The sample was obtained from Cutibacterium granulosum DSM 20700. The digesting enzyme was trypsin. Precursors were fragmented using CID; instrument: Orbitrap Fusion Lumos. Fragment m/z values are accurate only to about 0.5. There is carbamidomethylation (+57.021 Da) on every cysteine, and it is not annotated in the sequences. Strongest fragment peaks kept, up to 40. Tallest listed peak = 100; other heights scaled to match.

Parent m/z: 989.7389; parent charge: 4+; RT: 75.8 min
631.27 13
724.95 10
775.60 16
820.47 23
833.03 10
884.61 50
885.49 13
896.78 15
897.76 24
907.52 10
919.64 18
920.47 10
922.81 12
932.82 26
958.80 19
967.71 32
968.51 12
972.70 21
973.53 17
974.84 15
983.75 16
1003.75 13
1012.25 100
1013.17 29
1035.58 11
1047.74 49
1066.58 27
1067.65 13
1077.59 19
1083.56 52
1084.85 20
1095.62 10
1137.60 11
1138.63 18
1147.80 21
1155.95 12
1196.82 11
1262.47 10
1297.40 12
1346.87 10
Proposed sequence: VKETAFSGVFPTVADLEAAGATVFVHDPM[Oxidation]FTDEELAK (prob. 90%)
Mods: oxidation on M29; Elemental formula: C179H271N41O58S; Calculated mass: 3954.9237 Da; Backbone bonds with an ion: 12 of 36; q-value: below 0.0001; Protein: Nucleotide sugar dehydrogenase (H641_03702, U1GK67); Position in protein: 333-369; Organism: Cutibacterium granulosum; Measured neutral mass: 3954.926 Da; Residues whose order the peaks leave open: V1-G8, P11-T12, A14-D15, A21-V25, H26-K37
Interpreted peaks:
- 724.95: y12^2+
- 775.60: b15^2+
- 820.47: b8
- 896.78: b17^2+
- 919.64: b9
- 920.47: b9 iso1
- 967.71: b19^2+
- 983.75: y17^2+
- 1012.25: y18^2+
- 1047.74: y19^2+
- 1066.58: b10
- 1067.65: b10 iso1
- 1147.80: y21^2+
- 1297.40: y24^2+
- 1346.87: y25^2+